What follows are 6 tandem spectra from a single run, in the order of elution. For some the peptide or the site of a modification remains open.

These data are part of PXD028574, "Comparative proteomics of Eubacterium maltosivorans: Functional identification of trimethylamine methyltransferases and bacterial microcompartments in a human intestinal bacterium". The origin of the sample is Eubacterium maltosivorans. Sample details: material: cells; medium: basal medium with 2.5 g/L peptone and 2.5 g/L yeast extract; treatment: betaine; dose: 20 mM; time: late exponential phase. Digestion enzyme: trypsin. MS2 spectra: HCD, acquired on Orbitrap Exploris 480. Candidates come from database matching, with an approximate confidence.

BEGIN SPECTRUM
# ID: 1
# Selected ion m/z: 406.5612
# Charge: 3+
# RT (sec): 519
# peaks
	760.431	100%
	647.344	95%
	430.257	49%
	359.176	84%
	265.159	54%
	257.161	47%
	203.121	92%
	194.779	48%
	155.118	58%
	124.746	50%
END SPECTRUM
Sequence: VMQVISKGEAR, 90%
Precursor neutral mass: 1216.662 Da; Residues whose order the peaks leave open: V1-Q3, S6-R11
Labelled peaks:
760.431  y7
647.344  y6
203.121  a2
359.176  b3
430.257  y8^2

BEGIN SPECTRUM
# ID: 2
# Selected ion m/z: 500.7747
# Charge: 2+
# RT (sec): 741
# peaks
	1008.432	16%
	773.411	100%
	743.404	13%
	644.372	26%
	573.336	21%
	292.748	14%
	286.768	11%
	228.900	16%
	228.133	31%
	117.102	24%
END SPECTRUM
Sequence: VQEAGLIDR, 90%
Precursor neutral mass: 999.535 Da; Residues whose order the peaks leave open: V1-Q2, G5-R9
Labelled peaks:
773.411  y7
228.133  b2
644.372  y6
573.336  y5

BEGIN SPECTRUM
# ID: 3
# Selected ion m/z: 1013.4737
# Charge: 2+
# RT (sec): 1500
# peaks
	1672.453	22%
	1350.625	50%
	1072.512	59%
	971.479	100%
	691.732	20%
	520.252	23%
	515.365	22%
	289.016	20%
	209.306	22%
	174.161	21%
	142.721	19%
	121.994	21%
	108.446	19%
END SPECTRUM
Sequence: IYGADGVDYTPEADAEIAR, 60%
Precursor neutral mass: 2024.933 Da
Labelled peaks:
971.479  y9
1072.512  y10
1350.625  y12

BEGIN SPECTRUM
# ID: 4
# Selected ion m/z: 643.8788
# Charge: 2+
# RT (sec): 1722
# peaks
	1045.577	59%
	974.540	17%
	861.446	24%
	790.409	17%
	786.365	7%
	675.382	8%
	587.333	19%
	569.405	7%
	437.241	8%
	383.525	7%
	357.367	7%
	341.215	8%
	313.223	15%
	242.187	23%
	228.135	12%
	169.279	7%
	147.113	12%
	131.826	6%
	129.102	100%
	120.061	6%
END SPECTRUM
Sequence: LKALADAMAAAIK, 99%
Precursor neutral mass: 1285.743 Da; Residues whose order the peaks leave open: A7-I12
Labelled peaks:
129.102  y1-H2O
1045.577  y11
861.446  y9
242.187  b2
587.333  y12^2
974.540  y10
790.409  y8
313.223  b3
147.113  y1
675.382  y7

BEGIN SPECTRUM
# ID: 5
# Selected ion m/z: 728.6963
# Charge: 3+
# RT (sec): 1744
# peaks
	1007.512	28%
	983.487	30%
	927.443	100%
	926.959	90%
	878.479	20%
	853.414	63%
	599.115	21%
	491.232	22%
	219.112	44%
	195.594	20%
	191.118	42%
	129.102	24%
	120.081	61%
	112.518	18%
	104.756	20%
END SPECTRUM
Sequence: FAIFYDEYKEGYINQKR, 90%
Precursor neutral mass: 2183.067 Da; Residues whose order the peaks leave open: F1-A2, Y5-K9, G11-R17
Labelled peaks:
926.959  y14^2
853.414  y13^2
120.081  imm(F)
219.112  b2
191.118  a2
983.487  y15^2
1007.512  y8
878.479  y7

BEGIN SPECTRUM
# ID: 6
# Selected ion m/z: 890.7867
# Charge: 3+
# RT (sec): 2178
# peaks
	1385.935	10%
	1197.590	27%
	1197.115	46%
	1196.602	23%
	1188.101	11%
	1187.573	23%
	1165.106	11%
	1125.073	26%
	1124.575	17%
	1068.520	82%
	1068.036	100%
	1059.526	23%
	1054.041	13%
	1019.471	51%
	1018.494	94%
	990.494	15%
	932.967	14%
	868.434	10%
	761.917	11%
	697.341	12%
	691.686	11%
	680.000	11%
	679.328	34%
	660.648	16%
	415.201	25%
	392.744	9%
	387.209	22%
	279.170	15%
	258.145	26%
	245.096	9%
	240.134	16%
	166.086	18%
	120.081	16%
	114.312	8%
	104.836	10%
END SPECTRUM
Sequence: M(+15.99)PGLPKEPAAERIDVDENGVISGLF, 90%
Precursor neutral mass: 2669.338 Da; Residues whose order the peaks leave open: M1-P2, G3-L4, P5-D16, N18-G19, S22-G23
Labelled peaks:
1068.036  b20^2
1018.494  b19^2
1125.073  b21^2 M+1
258.145  internal KE
415.201  b4
1187.573  b23-H2O^2
1059.526  b20-NH3^2
1196.602  b23^2
387.209  a4
166.086  y1
1124.575  b21^2
120.081  imm(F)
240.134  internal PAA
279.170  y2
990.494  b10-H2O
932.967  b17^2
1188.101  b23-NH3^2
868.434  b16^2
245.096  b2